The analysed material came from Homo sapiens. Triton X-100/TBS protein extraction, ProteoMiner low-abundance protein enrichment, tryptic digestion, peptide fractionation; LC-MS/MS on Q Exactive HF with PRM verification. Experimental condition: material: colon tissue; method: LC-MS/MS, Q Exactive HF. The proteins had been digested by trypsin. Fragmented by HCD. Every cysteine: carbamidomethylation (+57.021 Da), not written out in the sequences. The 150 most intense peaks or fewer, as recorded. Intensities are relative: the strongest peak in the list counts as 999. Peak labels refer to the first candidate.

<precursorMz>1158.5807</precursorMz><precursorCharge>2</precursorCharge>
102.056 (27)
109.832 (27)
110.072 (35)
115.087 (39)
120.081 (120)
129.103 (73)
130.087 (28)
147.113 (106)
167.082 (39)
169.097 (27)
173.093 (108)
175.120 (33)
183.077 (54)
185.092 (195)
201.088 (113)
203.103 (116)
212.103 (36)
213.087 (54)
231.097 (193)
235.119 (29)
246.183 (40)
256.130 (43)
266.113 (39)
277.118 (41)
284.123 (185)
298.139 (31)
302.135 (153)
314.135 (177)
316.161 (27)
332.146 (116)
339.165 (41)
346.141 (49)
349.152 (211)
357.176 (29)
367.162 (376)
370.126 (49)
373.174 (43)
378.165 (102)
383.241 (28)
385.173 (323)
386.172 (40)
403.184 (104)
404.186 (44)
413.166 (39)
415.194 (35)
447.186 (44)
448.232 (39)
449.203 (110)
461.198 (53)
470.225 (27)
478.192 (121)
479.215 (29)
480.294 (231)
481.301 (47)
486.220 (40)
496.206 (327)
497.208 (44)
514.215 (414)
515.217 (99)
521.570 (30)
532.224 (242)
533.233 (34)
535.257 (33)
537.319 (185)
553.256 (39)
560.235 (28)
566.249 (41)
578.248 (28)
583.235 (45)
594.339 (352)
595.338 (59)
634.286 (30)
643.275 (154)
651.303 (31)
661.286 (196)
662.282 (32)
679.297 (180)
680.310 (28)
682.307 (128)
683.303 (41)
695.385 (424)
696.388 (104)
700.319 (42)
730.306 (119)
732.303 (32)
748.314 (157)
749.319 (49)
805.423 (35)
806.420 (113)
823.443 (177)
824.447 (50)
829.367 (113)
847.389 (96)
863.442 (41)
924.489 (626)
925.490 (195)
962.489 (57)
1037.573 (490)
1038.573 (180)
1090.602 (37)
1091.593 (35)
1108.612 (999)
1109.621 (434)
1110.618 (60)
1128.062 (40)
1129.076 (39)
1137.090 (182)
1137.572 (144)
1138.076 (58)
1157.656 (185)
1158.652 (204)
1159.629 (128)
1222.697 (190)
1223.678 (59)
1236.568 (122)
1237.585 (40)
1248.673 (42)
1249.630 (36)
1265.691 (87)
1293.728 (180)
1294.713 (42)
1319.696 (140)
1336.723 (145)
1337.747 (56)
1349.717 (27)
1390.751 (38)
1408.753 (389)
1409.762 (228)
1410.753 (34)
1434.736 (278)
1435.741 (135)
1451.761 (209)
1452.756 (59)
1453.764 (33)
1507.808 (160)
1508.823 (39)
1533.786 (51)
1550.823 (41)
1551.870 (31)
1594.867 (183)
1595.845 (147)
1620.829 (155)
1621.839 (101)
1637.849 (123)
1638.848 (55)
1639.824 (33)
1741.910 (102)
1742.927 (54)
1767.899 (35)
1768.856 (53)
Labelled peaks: y1+ at 147.113; y2+ at 246.183; y3+ at 383.241; y4+ at 480.294; y5+ at 537.319; y6+ at 594.339; y7+ at 695.385; y8+ at 823.443; y9+ at 924.489; y10+ at 1037.573; y11+ at 1108.612; y12+ at 1265.691; y13+ at 1336.723; y14+ at 1451.761; y15+ at 1550.823; y16+ at 1637.849; b2+ at 201.088; b3+ at 302.135; b4+ at 403.184; b5+ at 532.224; b6+ at 679.297; y1-H2O+ at 129.103; y1-NH3+ at 130.087; y8-H2O+ at 805.423; y8-NH3+ at 806.420; y11-H2O+ at 1090.602; y12-NH3+ at 1248.673; y13-NH3+ at 1319.696; y14-NH3+ at 1434.736; y15-NH3+ at 1533.786; y16-NH3+ at 1620.829; y17-NH3+ at 1767.899; b2-H2O+ at 183.077; b3-H2O+ at 284.123; b4-H2O+ at 385.173; b5-H2O+ at 514.215; b6-H2O+ at 661.286; b7-H2O+ at 748.314; b8-H2O+ at 847.389; a1+ at 102.056; a2+ at 173.093; a6+ at 651.303; internal TT-H2O at 185.092; internal TT at 203.103; internal GGP at 212.103; internal TE-H2O at 213.087; internal TE at 231.097; internal PH at 235.119; internal EF at 277.118; internal TTE-H2O at 314.135; internal TTE at 332.146; internal SVDA at 373.174; internal TEF at 378.165; internal DAR(cit)A at 415.194; internal FSVD at 449.203; internal TTEF at 479.215; H immonium at 110.072; F immonium at 120.081; b4+ 13C at 404.186; y4+ 13C at 481.301; b5-H2O+ 13C at 515.217; y6+ 13C at 595.338; y7+ 13C at 696.388; b7-H2O+ 13C at 749.319; y8+ 13C at 824.447; y9+ 13C at 925.490; y10+ 13C at 1038.573; y11+ 13C at 1109.621; y11+ 13C2 at 1110.618; y14-NH3+ 13C at 1435.741; y14+ 13C at 1452.756; y14+ 13C2 at 1453.764; y16-NH3+ 13C at 1621.839; y16+ 13C at 1638.848
Proposed sequence: EATTEFSVDAR(cit)ALTQTGGPHVK
Confidence in the match: almost certain
PTMs: citrullination on R11
Calculated monoisotopic mass: 2315.1394 Da
Precursor mass error: +3.2 ppm
Intensity explained: 64%
Observed mass: 2315.147 Da
Order not fixed by the main ion series: E1-A2